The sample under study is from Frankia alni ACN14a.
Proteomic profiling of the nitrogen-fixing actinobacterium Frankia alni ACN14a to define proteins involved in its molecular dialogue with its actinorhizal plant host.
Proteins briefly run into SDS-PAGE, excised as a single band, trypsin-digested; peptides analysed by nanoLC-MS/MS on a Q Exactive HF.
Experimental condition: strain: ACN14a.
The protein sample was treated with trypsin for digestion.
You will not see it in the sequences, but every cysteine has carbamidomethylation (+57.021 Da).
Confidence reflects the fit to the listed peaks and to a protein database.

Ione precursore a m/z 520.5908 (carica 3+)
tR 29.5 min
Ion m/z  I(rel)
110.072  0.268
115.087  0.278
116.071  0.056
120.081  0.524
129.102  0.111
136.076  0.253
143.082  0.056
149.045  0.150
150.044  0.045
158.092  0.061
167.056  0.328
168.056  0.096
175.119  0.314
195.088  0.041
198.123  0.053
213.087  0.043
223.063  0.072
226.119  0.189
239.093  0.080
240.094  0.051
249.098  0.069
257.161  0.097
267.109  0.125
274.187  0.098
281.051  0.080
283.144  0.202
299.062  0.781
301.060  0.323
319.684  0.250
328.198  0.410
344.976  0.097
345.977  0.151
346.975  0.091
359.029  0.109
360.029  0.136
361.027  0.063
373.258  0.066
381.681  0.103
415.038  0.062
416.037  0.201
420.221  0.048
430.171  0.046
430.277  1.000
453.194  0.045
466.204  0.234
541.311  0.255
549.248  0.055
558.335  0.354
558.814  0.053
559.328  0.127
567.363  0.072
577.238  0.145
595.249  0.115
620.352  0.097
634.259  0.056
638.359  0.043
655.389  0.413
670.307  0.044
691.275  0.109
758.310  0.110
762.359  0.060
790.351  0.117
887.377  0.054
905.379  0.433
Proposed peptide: FYEHGGVDPQGVVR 99%
Formula: C70H102N20O21; Theoretical neutral mass: 1558.7528 Da; Precursor mass error: -1.5 ppm; Explained intensity: 58%; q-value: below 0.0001; Residues whose order the peaks leave open: F1-H4, G6-V7
Fragment assignments:
| m/z | ion |
|---|---|
| 110.072 | H immonium |
| 120.081 | F immonium |
| 136.076 | Y immonium |
| 158.092 | y1-NH3 |
| 175.119 | y1 |
| 195.088 | HG internal |
| 198.123 | PQ-CO internal |
| 213.087 | DP internal |
| 226.119 | PQ internal |
| 249.098 | EH-H2O internal |
| 257.161 | y2-NH3 |
| 267.109 | EH internal |
| 274.187 | y2 |
| 283.144 | a2 |
| 319.684 | y6-NH3++ |
| 328.198 | y6++ |
| 373.258 | y3 |
| 430.171 | YEH internal |
| 430.277 | y4 |
| 453.194 | b8++ |
| 541.311 | y5-NH3 |
| 549.248 | a4 |
| 558.335 | y5 |
| 577.238 | b4 |
| 634.259 | b5 |
| 638.359 | y6-NH3 |
| 655.389 | y6 |
| 762.359 | a7 |
| 790.351 | b7 |
| 887.377 | b8-H2O |
| 905.379 | b8 |